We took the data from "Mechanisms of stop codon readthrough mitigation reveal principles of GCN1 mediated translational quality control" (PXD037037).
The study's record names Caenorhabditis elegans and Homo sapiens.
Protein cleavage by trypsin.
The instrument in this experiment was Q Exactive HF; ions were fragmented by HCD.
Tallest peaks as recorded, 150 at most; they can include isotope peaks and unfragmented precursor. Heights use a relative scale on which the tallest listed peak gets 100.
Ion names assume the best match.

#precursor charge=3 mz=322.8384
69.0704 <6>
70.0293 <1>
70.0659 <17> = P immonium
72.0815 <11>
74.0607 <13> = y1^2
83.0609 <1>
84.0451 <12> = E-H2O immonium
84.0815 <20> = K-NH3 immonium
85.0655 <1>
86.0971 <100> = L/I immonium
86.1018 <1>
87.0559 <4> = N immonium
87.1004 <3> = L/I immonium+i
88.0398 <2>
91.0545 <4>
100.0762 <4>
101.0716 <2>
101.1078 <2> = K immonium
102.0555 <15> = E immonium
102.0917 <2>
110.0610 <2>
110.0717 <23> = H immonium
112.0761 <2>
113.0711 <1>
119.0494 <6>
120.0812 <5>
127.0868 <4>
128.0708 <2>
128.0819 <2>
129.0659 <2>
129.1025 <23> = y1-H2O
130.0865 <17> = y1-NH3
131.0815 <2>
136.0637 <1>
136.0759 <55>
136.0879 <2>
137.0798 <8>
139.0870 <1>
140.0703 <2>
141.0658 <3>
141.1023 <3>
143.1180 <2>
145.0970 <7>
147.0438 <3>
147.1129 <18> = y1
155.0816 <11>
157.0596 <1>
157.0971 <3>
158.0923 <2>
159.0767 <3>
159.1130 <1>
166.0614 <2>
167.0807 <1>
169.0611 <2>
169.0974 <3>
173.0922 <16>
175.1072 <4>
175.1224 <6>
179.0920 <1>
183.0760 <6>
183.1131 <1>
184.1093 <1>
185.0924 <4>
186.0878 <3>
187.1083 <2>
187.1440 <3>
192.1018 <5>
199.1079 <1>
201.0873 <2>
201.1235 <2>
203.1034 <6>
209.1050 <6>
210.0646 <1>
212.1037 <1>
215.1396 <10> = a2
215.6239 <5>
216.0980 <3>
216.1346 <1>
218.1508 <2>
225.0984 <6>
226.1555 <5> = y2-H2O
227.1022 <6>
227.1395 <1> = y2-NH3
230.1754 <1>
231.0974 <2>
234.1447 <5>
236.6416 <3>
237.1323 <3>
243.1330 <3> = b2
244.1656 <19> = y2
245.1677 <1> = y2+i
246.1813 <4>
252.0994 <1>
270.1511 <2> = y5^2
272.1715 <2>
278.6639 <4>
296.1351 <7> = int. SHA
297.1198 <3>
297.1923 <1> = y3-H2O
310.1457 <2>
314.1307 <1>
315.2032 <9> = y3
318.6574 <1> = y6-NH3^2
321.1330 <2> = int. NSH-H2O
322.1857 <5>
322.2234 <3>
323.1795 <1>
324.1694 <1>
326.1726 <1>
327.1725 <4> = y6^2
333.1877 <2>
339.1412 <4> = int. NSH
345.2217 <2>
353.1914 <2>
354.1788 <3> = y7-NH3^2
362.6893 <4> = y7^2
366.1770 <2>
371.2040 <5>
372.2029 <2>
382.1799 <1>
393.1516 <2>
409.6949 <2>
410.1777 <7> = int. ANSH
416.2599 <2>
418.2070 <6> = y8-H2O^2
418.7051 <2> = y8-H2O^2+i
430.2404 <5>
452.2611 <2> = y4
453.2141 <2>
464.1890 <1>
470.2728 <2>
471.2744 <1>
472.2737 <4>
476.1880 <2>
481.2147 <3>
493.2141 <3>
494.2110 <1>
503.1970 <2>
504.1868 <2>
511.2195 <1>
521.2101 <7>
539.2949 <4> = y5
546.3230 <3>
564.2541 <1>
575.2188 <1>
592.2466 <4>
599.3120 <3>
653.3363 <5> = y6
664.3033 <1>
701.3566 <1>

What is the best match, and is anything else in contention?
IEANSHAPK
Match probability: 0.99